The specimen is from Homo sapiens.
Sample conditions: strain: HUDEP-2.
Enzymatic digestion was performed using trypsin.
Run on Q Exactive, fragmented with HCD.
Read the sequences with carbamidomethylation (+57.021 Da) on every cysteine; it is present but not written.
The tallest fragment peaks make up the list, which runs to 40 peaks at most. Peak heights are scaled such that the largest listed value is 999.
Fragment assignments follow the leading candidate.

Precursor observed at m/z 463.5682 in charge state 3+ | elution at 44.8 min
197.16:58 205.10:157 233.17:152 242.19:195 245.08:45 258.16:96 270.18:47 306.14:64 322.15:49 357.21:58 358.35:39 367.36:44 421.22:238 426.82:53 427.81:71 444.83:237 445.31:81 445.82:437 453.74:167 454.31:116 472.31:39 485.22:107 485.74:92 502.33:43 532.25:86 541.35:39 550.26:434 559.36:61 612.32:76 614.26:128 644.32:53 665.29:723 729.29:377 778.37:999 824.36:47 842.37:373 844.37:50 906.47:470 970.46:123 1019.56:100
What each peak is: 322.15 y2 +M(+15.99)R, 485.22 y3 +Y, 614.26 y4 +E, 729.29 y5 +D, 842.37 y6 +I, 970.46 y7 +K, 485.74 y7++, 644.32 y10++ +GFL, 306.14 b3 +TGF, 258.16 y2-CH4SO, 421.22 y3-CH4SO, 550.26 y4-CH4SO, 665.29 y5-CH4SO, 778.37 y6-CH4SO, 824.36 y6-H2O, 906.47 y7-CH4SO, 453.74 y7-CH4SO++, 1019.56 y8-CH4SO, 612.32 y10-CH4SO++, 357.21 internal KID, 502.33 internal FLKI
Possible identities:
  TGFLKIDEYM(+15.99)R, high, 99%
Mods: oxidation on M10; Chemical formula: C62H97N15O19S; Precursor mass error: +1.6 ppm; Bond coverage: 8 of 10; Protein match: Protein phosphatase 1B (PPM1B, O75688); Location: 108-118; Observed mass: 1387.683 Da; Residues whose order the peaks leave open: G2-F3, M10-R11